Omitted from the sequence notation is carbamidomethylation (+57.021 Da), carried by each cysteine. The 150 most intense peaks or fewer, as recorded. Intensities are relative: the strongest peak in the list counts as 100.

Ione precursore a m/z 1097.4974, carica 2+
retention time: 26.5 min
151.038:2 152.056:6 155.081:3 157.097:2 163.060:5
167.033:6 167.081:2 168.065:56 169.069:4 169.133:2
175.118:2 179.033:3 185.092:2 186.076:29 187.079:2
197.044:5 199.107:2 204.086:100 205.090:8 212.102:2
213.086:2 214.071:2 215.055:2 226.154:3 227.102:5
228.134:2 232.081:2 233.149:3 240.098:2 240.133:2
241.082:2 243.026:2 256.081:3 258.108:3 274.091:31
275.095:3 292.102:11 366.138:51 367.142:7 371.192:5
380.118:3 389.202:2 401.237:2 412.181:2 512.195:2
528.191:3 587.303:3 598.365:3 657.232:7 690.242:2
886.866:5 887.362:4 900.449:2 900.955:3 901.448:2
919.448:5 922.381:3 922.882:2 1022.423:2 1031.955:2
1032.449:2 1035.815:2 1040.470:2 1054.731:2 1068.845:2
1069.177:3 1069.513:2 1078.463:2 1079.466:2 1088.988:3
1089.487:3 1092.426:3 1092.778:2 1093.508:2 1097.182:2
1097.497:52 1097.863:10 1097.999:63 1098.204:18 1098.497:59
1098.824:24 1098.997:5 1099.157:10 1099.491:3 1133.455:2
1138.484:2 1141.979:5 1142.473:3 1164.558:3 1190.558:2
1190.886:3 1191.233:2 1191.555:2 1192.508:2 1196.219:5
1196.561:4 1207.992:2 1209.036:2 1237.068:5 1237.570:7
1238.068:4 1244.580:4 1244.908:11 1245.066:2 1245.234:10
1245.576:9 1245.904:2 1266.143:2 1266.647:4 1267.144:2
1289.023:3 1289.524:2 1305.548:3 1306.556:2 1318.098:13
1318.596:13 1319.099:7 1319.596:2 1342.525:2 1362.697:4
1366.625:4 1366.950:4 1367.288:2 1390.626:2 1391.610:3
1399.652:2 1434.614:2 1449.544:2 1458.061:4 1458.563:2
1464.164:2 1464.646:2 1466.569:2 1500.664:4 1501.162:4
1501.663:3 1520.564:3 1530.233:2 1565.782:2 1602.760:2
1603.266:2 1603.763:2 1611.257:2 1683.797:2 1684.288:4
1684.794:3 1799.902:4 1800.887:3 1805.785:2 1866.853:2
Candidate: GGPPGQFHDNANGGQNGTVQEI
Assignment confidence: 0.55
Measured neutral mass: 2192.980 Da
Assignments: b3 at 212.102; y3-H2O at 371.192; y3 at 389.202; b21 2+ at 1031.955; b21 2+ 13C at 1032.449; y20 2+ at 1040.470; b11 at 1078.463; b11 13C at 1079.466; precursor-NH3 2+ at 1088.988; precursor-NH3 2+ 13C at 1089.487; precursor 2+ at 1097.497; precursor 2+ 13C at 1097.999; precursor 2+ 13C2 at 1098.497; precursor 2+ 13C3 at 1098.997; b12 at 1192.508; b15 at 1434.614; b19 at 1805.785

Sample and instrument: Cleaved with trypsin. Fragmentation mode: HCD.